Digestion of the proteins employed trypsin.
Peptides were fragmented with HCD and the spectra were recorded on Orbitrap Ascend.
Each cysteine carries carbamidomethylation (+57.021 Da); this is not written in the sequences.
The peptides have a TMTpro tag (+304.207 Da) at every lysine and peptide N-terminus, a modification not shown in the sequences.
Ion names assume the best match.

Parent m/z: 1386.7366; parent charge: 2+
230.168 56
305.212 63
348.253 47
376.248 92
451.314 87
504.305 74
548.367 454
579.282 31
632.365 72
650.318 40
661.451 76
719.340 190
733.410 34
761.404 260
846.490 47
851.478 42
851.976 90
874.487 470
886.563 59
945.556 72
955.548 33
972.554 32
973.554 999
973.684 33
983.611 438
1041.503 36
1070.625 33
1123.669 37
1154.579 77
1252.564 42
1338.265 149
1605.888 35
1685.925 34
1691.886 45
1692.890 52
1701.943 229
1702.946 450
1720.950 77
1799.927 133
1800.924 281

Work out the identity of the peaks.
  451.314 y1 +K
  548.367 y2 +P
  661.451 y3 +L
  886.563 y5 +PQ
  983.611 y6 +P
  1799.927 y13
  376.248 b1 +A
  504.305 b2 +Q
  632.365 b3 +Q
  761.404 b4 +E
  874.487 b5 +L
  973.554 b6 +V
  1123.669 y8-H3PO4
  1701.943 y13-H3PO4
  851.478 y13-H3PO4²⁺
  955.548 b6-H2O
  1691.886 b13-H3PO4
  348.253 a1
  733.410 a4
  846.490 a5
  945.556 a6
  579.282 internal PPQQQ
  650.318 internal PPQQQA
  305.212 tag ion
  1692.890 b13-H3PO4 13C
  1702.946 y13-H3PO4 13C
  1800.924 y13 13C

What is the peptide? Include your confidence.
AQQELVPPQQQAS[+79.9663]PPQLPK [high]

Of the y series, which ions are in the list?
y1, y2, y3, y5, y6 and y13.

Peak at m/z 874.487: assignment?
Peak m/z 874.487 -> b5: the first 5 residues (AQQEL), charge 1+.

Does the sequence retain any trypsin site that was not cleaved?
No site was missed.